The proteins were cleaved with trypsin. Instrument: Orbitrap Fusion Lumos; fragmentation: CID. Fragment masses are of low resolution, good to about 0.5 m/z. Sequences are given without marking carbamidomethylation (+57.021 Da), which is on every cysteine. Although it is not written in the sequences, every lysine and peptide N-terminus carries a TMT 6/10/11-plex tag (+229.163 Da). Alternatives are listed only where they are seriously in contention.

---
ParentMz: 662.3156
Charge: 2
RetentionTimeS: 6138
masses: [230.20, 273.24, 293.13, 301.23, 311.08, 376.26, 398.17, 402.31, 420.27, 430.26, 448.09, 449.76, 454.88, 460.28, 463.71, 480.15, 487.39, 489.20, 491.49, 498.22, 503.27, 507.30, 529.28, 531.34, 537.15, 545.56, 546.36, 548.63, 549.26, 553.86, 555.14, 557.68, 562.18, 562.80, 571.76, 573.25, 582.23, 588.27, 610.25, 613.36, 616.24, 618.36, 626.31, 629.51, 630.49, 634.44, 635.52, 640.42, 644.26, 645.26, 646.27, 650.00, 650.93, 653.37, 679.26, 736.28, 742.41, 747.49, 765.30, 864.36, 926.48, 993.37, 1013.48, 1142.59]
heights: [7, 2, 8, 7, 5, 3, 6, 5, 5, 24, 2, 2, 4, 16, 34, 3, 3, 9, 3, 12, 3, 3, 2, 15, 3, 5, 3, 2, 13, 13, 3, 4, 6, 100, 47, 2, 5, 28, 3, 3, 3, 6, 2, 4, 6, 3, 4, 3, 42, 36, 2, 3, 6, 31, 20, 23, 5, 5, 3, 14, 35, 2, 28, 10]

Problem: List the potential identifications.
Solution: {"TEQGPPSSEY": "99%"}

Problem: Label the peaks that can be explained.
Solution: {"y2-18": 293.13, "y2": 311.08, "y3": 398.17, "b2": 460.28, "y5": 582.23, "b3": 588.27, "precursor-18^2+": 653.37, "y6": 679.26, "y7": 736.28, "b5": 742.41, "y8": 864.36, "b7": 926.48, "y9": 993.37, "b8": 1013.48, "b9": 1142.59}

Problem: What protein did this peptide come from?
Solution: Ornithine aminotransferase, mitochondrial (Oat, P04182), residues 33 to 42.

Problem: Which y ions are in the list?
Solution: y2, y3, y5, y6, y7, y8 and y9.